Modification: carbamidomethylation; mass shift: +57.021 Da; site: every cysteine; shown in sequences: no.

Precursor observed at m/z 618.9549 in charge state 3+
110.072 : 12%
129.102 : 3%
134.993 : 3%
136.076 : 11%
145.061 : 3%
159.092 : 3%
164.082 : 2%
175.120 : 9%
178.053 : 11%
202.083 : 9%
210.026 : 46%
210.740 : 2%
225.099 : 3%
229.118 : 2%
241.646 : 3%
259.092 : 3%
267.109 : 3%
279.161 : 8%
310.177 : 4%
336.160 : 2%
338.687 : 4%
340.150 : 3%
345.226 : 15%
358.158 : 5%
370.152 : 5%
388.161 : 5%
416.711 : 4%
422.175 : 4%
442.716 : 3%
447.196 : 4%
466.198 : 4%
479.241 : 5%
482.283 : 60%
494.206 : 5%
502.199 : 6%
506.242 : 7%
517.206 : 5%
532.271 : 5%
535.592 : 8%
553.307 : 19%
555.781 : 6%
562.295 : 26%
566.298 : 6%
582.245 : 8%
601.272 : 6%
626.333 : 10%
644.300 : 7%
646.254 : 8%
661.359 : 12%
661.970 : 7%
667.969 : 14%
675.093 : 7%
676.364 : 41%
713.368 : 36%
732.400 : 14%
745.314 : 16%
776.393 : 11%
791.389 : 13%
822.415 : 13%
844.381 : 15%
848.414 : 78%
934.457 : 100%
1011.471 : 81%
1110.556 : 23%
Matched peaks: 110.072 (imm H), 136.076 (imm Y), 175.120 (y1), 225.099 (internal SH), 229.118 (internal EV), 241.646 (y4++), 259.092 (internal EE), 267.109 (internal HE), 310.177 (y5++), 338.687 (y6++), 345.226 (y3), 370.152 (b3-H2O), 388.161 (b3), 482.283 (y4), 506.242 (y9++), 517.206 (b4), 535.592 (y14+++), 555.781 (y10++), 646.254 (b5), 676.364 (y6), 745.314 (b6), 791.389 (y7), 844.381 (b7), 848.414 (y8), 1011.471 (y9), 1110.556 (y10)
First choice: YSHEEVVYGDGHHGLR - 0.99
Modified residues: none
Calculated monoisotopic mass: 1853.8445 Da
Error: -0.9 ppm
Explained intensity: 50%
Bond coverage: 13 of 15
Source protein: Uncharacterized protein (CHLRE_07g349350v5, A8IU42)
Residues: 32-47
Protein's organism: Chlamydomonas reinhardtii

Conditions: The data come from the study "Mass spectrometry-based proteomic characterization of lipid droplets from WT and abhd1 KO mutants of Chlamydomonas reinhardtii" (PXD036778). Material from Chlamydomonas reinhardtii was analysed. Conditions of this sample: material: isolated lipid droplets; treatment: nitrogen starvation; genotype: abhd1-2 knockout. Proteolysis was carried out with trypsin. Source instrument: Q Exactive HF.